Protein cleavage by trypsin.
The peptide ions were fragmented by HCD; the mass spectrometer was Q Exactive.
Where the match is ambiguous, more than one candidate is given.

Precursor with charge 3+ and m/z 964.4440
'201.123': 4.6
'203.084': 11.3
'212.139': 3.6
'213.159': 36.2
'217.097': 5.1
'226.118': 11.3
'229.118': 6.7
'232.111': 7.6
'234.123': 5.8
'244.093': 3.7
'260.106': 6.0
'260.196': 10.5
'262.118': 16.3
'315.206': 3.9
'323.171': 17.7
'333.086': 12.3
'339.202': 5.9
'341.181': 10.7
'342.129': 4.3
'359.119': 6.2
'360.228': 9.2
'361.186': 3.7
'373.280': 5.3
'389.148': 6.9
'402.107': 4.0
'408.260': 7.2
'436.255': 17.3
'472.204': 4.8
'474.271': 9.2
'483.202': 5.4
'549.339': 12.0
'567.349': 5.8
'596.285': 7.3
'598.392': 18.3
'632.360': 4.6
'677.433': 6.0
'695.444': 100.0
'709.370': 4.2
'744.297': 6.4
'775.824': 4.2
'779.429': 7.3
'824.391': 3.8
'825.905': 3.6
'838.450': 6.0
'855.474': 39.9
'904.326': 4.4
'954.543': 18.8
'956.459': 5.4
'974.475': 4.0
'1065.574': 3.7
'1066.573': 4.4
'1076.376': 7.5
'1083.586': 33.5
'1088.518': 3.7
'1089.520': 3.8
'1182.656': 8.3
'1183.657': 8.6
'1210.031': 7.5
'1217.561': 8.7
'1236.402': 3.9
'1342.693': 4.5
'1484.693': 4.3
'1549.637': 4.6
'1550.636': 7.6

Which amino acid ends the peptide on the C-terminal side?
Lysine [K].

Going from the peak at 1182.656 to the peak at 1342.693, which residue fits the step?
The residue mass of cysteine (C) with carbamidomethylation is 160.031, which matches the gap of 160.037.

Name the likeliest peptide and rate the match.
IVFNPDKC[+57.0215]NEC[+57.0215]GDC[+57.0215]VEVC[+57.0215]PPQILK (prob. 99%)

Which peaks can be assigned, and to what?
VE-CO internal (201.123), b2 (213.159), PQ internal (226.118), VE internal (229.118), C[+57.0215]V-CO internal (232.111), FN-CO internal (234.123), NE internal (244.093), C[+57.0215]V internal (260.106), y2 (260.196), FN internal (262.118), PPQ internal (323.171), C[+57.0215]GD internal (333.086), PQI internal (339.202), PDK internal (341.181), b3 (360.228), VFN internal (361.186), y3 (373.280), C[+57.0215]VE internal (389.148), PPQI internal (436.255), b4 (474.271), C[+57.0215]PPQ internal (483.202), PPQIL internal (549.339), y5 (598.392), y6 (695.444), PDKC[+57.0215]NE internal (744.297), y7-NH3 (838.450), y7 (855.474), y8 (954.543), b8-H2O (956.459), b8 (974.475), y9-H2O (1065.574), y9-H2O+i (1066.573), y9 (1083.586), b9 (1088.518), b9+i (1089.520), y10 (1182.656), y10+i (1183.657), b10 (1217.561), y11 (1342.693), b13 (1549.637), b13+i (1550.636)

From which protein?
Polyferredoxin protein MvhB (mvhB, Q50784, Methanothermobacter thermautotrophicus), residues 69 to 92.

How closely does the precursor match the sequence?
The calculated m/z equals 964.4447; accordingly, the error equals -0.7 ppm.